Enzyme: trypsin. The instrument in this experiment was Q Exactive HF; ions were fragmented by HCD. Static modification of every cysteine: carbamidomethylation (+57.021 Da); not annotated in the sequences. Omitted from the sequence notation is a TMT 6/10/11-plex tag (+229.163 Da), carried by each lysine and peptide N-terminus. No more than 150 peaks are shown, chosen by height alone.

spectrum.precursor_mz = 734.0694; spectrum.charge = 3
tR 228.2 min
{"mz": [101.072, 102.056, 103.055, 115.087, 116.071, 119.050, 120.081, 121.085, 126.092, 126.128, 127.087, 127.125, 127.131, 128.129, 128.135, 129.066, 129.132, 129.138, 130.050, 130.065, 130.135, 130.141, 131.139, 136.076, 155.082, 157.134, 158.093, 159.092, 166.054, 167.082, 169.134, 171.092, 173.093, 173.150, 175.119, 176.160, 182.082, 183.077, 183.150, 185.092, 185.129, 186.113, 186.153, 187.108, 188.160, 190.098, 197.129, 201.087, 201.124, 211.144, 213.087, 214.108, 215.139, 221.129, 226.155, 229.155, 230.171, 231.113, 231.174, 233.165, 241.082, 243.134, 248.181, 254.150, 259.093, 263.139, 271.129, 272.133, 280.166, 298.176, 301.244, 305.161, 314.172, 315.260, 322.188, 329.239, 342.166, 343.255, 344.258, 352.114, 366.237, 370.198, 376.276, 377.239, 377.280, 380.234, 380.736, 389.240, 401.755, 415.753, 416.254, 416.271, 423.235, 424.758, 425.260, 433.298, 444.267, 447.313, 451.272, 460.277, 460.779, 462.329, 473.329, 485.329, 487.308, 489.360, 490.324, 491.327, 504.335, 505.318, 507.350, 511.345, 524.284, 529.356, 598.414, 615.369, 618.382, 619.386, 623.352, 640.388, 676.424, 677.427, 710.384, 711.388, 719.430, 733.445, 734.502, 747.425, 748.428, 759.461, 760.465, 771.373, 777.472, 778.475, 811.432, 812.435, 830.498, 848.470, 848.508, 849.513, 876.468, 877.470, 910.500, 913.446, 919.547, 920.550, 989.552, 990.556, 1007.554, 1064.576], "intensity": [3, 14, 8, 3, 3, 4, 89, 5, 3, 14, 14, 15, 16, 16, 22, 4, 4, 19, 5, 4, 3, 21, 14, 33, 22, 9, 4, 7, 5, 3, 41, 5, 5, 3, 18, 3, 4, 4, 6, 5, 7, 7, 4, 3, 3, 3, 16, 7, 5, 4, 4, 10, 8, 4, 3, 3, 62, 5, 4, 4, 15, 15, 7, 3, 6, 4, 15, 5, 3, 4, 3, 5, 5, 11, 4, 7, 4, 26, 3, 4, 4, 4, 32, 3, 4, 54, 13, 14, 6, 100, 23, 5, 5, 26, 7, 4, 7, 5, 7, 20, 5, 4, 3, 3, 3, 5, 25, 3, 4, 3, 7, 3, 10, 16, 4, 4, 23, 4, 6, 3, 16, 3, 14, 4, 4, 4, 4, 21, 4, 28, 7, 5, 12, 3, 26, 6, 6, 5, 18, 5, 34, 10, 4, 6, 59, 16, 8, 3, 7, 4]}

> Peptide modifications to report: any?
None.

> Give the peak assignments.
120.081 is imm. F, 230.171 is whole tag, 876.468 is b(5), 343.255 is b(1), 811.432 is y(7), 490.324 is b(2), 618.382 is b(3), 128.135 is reporter ion, 747.425 is b(4), 130.141 is reporter ion, 129.138 is reporter ion, 175.119 is y(1), 127.131 is reporter ion, 128.129 is reporter ion, 127.125 is reporter ion, 126.128 is reporter ion, 131.139 is reporter ion, 102.056 is imm. E, 710.384 is y(6), 315.260 is a(1), 524.284 is y(4), 877.470 is b(5) iso1, 989.552 is b(6), 1007.554 is y(9), 623.352 is y(5), 812.435 is y(7) iso1, 121.085 is imm. F iso1, 848.470 is a(5), 423.235 is y(3), 305.161 is y(2)-NH3, 129.132 is reporter ion, 1064.576 is y(10), 158.093 is y(1)-NH3, 719.430 is a(4), 748.428 is b(4) iso1, 231.174 is whole tag iso1, 298.176 is internal PVT, 910.500 is y(8), 711.388 is y(6) iso1, 322.188 is y(2), 619.386 is b(3) iso1, 462.329 is a(2), 254.150 is internal GPV, 280.166 is internal PVT-H2O, 491.327 is b(2) iso1, 101.072 is imm. Q, 990.556 is b(6) iso1, 130.135 is reporter ion, 344.258 is b(1) iso1

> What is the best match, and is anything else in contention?
IFQEEIFGPVTSVTTFR (firm, 99%)

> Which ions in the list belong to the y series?
y1, y2, y3, y4, y5, y6, y7, y8, y9 and y10.

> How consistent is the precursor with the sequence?
+3.9 ppm, based on a calculated m/z of 734.0666.

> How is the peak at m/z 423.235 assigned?
mz=423.235; ion=y(3); description=the last 3 residues (TFR), charge 1+

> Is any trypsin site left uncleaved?
No site was missed.